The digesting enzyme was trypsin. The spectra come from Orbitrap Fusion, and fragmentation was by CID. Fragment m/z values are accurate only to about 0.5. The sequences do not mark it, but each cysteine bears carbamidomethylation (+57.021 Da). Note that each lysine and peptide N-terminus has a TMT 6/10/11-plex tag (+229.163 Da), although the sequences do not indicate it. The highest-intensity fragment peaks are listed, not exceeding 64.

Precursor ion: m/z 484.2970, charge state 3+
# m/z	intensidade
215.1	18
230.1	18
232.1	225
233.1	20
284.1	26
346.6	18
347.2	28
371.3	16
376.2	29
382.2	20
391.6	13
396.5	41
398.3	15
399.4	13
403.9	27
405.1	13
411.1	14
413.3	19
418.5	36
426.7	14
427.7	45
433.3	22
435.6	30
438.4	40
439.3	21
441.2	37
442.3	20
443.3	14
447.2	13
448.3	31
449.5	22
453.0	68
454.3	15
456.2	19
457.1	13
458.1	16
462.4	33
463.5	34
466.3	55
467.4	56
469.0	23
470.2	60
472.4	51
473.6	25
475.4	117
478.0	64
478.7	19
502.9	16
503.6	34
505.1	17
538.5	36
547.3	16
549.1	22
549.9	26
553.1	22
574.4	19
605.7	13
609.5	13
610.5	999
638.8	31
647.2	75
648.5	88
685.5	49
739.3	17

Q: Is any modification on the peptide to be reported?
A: No.

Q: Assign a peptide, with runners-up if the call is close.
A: {"KGFITVDGR": "95%"}

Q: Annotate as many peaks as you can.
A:
y2+ 232.1
y3+ 347.2
b7++ 610.5

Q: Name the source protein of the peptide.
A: Laminin subunit alpha-1 (LAMA1, P25391), residues 2808 to 2816.

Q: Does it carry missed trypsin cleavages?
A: Yes; the enzyme missed 1, after K1.

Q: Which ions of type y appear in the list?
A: y2 and y3.

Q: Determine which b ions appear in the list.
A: b7.